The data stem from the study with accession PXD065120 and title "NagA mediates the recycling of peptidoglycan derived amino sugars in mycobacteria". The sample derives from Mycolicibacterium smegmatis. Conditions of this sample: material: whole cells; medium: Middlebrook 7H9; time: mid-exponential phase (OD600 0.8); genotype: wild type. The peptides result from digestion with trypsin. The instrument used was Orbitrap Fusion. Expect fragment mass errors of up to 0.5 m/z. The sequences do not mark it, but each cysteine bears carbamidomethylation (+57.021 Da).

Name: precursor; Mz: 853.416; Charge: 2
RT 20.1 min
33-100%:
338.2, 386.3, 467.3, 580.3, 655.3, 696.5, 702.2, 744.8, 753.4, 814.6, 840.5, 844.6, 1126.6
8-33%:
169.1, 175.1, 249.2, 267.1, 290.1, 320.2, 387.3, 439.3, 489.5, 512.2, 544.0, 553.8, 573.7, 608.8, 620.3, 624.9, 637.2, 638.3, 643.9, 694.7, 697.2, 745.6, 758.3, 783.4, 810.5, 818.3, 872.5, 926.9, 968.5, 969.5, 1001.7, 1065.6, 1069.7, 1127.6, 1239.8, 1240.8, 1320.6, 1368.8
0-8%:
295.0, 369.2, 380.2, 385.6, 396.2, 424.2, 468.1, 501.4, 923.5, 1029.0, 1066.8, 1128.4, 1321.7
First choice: AEHELGTKGPGQDGPGR
Assignment confidence: very high
Mods: none; Formula: C70H112N24O26; Calculated mass: 1704.8180 Da; Bond coverage: 11 of 16; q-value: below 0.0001; Precursor neutral mass: 1704.817 Da
Explained peaks:
y1: 175.1
b3-H2O: 320.2
b3: 338.2
y4-NH3: 369.2
y4: 386.3
y4 iso1: 387.3
a4: 439.3
b4: 467.3
b4 iso1: 468.1
y5: 501.4
b5: 580.3
y13²⁺ or b6-NH3: 620.3
y15²⁺: 753.4
y8: 783.4
y9: 840.5
p-H2O²⁺: 844.6
b9: 923.5
y10: 968.5
y11: 1069.7
y12: 1126.6
y12 iso1: 1127.6
y13: 1239.8
y13 iso1: 1240.8
b13: 1320.6
b13 iso1: 1321.7
y14: 1368.8